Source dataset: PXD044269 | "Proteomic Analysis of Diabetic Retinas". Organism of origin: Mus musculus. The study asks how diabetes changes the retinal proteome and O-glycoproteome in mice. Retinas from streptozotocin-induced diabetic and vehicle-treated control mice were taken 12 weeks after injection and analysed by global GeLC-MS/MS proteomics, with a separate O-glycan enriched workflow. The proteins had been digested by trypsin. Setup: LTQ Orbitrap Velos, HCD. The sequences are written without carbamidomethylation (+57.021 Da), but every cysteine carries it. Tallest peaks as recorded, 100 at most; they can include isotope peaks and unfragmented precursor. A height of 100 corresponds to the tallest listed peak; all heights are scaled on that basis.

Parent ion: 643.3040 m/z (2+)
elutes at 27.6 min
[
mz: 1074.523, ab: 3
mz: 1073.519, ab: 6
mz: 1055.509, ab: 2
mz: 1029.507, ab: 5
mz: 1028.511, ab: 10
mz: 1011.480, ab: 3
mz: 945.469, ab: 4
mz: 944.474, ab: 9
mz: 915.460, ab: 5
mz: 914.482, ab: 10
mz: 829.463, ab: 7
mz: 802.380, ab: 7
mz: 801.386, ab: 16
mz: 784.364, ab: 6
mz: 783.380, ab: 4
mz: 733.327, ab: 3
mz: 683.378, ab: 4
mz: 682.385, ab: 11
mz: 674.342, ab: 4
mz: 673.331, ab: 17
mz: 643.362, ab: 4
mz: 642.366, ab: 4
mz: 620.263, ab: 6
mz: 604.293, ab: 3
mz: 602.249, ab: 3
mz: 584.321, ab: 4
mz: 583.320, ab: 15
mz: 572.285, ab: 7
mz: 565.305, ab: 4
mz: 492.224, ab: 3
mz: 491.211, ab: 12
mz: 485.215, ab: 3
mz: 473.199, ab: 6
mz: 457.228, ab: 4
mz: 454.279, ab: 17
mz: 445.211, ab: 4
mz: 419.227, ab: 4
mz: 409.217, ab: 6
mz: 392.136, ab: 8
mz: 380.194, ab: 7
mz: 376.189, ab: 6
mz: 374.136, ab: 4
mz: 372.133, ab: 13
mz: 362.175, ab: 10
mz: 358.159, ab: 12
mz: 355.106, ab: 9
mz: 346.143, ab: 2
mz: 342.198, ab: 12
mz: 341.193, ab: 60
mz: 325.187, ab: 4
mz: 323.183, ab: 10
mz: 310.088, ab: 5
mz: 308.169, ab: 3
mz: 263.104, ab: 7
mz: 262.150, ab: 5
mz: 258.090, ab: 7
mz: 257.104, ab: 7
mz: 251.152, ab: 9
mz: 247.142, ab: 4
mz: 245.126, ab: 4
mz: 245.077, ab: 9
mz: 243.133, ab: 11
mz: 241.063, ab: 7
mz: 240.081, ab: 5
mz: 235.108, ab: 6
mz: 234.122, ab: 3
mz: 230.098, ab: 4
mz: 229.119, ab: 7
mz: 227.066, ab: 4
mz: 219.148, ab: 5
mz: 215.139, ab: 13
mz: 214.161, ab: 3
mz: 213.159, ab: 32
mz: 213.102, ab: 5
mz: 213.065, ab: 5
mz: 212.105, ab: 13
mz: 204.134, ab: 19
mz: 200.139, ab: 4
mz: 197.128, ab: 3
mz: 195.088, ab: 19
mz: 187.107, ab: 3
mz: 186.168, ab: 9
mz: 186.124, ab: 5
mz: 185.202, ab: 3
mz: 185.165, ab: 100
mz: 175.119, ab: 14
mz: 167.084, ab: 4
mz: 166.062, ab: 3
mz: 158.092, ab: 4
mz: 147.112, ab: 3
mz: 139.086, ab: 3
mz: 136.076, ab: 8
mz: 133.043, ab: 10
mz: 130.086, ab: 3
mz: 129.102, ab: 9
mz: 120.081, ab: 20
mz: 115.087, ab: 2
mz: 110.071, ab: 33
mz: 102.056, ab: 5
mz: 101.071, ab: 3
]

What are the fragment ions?
175.119 → y1
262.150 → y2
409.217 → y3
572.285 → y4
673.331 → y5
801.386 → y6
914.482 → y7
1028.511 → y8
258.090 → b2
372.133 → b3
485.215 → b4
158.092 → y1-NH3
245.126 → y2-NH3
783.380 → y6-H2O
784.364 → y6-NH3
1011.480 → y8-NH3
240.081 → b2-H2O
355.106 → b3-NH3
133.043 → a1
230.098 → a2
325.187 → int. PNL
101.071 → imm(Q)
120.081 → imm(F)
136.076 → imm(Y)
1029.507 → y8 M+1

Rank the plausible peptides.
CPNLQTYFSR
Match confidence: confident, 99%

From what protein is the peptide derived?
Gamma-crystallin A (Cryga, P04345), residues 23 to 32 (not unique: other genes encoding it, 2).

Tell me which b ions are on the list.
b2, b3 and b4.

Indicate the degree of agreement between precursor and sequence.
+1.0 ppm, based on a calculated m/z of 643.3033.